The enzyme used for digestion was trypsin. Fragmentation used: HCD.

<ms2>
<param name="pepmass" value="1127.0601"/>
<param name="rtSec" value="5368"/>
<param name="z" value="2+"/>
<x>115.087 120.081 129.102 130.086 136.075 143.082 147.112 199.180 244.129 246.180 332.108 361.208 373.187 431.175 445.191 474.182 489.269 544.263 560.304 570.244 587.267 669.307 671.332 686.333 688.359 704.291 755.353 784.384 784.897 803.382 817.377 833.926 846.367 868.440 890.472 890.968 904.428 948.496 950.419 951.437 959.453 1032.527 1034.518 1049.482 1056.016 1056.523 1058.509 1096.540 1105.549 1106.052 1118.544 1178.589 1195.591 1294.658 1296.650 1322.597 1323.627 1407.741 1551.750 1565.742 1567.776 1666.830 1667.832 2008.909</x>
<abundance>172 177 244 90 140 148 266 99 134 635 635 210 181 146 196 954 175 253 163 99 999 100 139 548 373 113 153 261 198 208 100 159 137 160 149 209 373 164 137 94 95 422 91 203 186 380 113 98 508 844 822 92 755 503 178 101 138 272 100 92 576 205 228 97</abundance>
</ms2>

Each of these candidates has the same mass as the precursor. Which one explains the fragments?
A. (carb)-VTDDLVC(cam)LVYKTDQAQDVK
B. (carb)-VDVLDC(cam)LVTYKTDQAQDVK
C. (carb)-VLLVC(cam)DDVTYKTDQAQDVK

Option A, (carb)-VTDDLVC(cam)LVYKTDQAQDVK.

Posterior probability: 99%
Assigned peaks: a1 at 115.09, y1-H2O at 129.10, y1-NH3 at 130.09, immonium Y at 136.08, b1 at 143.08, y1 at 147.11, b2 at 244.13, y2 at 246.18, internal-TDD at 332.11, y3 at 361.21, internal-LVC(cam) at 373.19, internal-TDDL at 445.19, b4 at 474.18, y4 at 489.27, y5 at 560.30, b5 at 587.27, y6-NH3 at 671.33, b6 at 686.33, y6 at 688.36, y13++ at 784.38, y7 at 803.38, y14++ at 833.93, b7 at 846.37, y15++ at 890.47, y15++ iso1 at 890.97, y8 at 904.43, b8 at 959.45, y9 at 1032.53, y18++ at 1056.02, y18++ iso1 at 1056.52, b9 at 1058.51, parent-NH3++ at 1118.54, y10 at 1195.59, y11 at 1294.66, y12 at 1407.74, b13 at 1565.74, y13 at 1567.78, y14 at 1666.83, y14 iso1 at 1667.83